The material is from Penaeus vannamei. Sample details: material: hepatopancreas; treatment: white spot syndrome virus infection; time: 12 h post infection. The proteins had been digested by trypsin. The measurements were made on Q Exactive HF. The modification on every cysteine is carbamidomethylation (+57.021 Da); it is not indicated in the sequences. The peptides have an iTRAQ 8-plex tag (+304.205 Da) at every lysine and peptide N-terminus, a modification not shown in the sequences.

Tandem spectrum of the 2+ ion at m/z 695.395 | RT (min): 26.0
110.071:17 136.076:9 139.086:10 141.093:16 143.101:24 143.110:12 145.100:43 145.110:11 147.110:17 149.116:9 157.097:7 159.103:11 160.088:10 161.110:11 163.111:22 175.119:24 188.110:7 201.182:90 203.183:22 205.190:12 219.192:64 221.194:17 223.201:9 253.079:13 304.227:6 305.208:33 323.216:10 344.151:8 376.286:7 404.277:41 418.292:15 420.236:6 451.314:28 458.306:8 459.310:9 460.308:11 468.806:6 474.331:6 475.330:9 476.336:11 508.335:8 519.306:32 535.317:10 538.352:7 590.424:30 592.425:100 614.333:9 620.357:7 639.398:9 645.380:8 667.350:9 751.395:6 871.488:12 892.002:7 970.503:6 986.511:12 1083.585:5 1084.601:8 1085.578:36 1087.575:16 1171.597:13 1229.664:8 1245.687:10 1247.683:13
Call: VDTMTSK
Estimated confidence: 0.90
Elemental formula: C45[13C]14H104N14[15N]2O19S
Explained intensity: 15%
Cleavages seen: 6 of 6
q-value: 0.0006
Species: Penaeus vannamei
Annotation: 404.28 b1 | 519.31 b2 | 451.31 y1 | 986.51 y6 | 871.49 y5 | 639.40 y3 | 620.36 b3 | 538.35 y2 | 376.29 a1 | 751.40 b4